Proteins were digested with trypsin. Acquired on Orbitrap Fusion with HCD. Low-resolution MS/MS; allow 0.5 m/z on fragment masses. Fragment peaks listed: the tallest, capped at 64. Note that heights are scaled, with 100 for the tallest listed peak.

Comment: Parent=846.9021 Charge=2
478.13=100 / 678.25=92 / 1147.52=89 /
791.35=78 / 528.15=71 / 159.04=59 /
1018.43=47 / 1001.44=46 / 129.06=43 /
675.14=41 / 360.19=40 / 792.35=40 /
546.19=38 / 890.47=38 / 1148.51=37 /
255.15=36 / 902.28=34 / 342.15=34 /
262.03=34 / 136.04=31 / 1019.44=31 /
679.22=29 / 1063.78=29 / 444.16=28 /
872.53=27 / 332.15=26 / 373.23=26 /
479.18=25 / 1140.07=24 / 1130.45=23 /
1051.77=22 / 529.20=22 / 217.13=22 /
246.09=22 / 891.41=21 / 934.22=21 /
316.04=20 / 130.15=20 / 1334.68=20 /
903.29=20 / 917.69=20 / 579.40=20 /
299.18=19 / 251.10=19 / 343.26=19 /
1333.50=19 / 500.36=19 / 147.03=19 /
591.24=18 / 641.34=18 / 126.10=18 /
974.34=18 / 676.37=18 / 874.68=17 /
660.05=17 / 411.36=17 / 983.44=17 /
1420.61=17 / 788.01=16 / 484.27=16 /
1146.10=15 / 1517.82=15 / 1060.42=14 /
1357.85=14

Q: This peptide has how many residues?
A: It has 14 residues.

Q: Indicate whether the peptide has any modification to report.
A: Yes, it has acetylation on the N-terminus.

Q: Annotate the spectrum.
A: 147.03 -> y1 +K | 262.03 -> y2 +D | 478.13 -> y4 +SE | 591.24 -> y5 +I | 678.25 -> y6 +S | 791.35 -> y7 +L | 890.47 -> y8 +V | 1018.43 -> y9 +Q | 1147.52 -> y10 +E | 1333.50 -> y11 +W | 1420.61 -> y12 +S | 360.19 -> b3 +(ac)-TES | 546.19 -> b4 +W | 675.14 -> b5 +E | 902.28 -> b7 +QV | 129.06 -> y1-18 | 1001.44 -> y9-17 | 1130.45 -> y10-17 | 528.15 -> b4-18 | 332.15 -> a3 | 159.04 -> Imm-W | 479.18 -> y4 13C | 529.20 -> b4-18 13C | 679.22 -> y6 13C | 792.35 -> y7 13C | 891.41 -> y8 13C | 903.29 -> b7 13C | 1019.44 -> y9 13C | 1148.51 -> y10 13C

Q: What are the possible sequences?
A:
- (ac)-TESWEQVLSISEDK	very strong, 99%

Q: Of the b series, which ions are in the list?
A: b3, b4, b5 and b7.